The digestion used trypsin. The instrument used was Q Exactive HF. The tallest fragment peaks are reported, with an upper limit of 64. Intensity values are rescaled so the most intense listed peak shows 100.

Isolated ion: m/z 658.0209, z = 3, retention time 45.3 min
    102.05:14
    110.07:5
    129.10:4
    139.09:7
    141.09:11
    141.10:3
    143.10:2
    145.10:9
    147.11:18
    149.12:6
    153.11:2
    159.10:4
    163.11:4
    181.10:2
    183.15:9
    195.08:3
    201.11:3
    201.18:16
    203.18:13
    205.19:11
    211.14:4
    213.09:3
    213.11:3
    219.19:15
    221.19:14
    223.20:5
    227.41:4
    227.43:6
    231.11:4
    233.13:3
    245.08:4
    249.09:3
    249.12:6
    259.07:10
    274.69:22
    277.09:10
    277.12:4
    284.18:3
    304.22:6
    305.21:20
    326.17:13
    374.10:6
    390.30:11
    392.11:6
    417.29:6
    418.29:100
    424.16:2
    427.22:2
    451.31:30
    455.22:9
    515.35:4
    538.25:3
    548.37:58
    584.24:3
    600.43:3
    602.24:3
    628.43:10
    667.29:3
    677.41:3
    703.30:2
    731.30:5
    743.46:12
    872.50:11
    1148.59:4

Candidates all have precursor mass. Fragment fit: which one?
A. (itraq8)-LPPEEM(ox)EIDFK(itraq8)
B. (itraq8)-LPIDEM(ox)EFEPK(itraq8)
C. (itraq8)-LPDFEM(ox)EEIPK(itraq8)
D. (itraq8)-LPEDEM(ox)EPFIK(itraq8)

B, which is (itraq8)-LPIDEM(ox)EFEPK(itraq8).

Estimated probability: 99%
Ion assignments: 102.05: Imm-E; 183.15: internal PI-28; 211.14: internal PI; 245.08: internal DE; 259.07: internal EM(ox)-18; 274.69: y2^2; 277.09: internal EM(ox); 305.21: intact tag; 374.10: internal DEM(ox)-18; 390.30: a1; 392.11: internal DEM(ox); 418.29: b1; 451.31: y1; 515.35: b2; 548.37: y2; 600.43: a3; 602.24: internal PIDEM(ox); 628.43: b3; 677.41: y3; 743.46: b4; 872.50: b5; 1148.59: b7